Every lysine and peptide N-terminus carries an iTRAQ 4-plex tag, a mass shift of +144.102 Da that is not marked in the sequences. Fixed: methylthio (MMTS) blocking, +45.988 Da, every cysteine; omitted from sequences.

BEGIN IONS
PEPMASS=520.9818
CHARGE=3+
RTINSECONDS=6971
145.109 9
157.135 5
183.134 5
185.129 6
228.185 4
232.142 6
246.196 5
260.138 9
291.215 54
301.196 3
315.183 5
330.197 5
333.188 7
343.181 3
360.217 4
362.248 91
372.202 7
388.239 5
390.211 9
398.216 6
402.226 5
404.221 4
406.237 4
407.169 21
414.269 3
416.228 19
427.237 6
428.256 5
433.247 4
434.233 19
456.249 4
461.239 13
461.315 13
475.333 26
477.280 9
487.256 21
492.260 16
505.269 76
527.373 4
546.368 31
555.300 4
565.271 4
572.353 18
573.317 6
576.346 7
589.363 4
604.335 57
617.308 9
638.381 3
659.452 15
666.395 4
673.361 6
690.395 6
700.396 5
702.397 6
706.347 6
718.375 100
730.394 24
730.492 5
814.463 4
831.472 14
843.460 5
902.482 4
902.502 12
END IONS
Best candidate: STTAVNLALALAK
Confidence in the match: 99%
Modifications: only the fixed ones
Elemental formula: C64[13C]6H125N17[15N]2O20
Precursor mass error: -16.3 ppm
Intensity explained: 67%
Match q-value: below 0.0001
Observed mass: 1559.924 Da
Identified fragments: 291.22 [y1 +K], 362.25 [y2 +A], 475.33 [y3 +L], 546.37 [y4 +A], 659.45 [y5 +L], 730.49 [y6 +A], 232.14 [b1 +S], 333.19 [b2 +T], 434.23 [b3 +T], 505.27 [b4 +A], 604.34 [b5 +V], 718.38 [b6 +N], 831.47 [b7 +L], 902.50 [b8 +A], 315.18 [b2-H2O], 416.23 [b3-H2O], 487.26 [b4-H2O], 406.24 [a3], 576.35 [a5], 185.13 [int(LA)], 145.11 [cleaved tag]

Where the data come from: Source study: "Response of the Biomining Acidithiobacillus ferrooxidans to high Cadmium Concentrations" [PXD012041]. organism=Acidithiobacillus ferrooxidans ATCC 53993. Recorded for this sample: strain: ATCC 53993; material: cells; itraq mix: control (114), adapted to 100 mM CdSO4 (115), 60 min shock in 75 mM CdSO4 (116). Digest: trypsin. The mass spectrometer used for acquisition was TripleTOF 5600.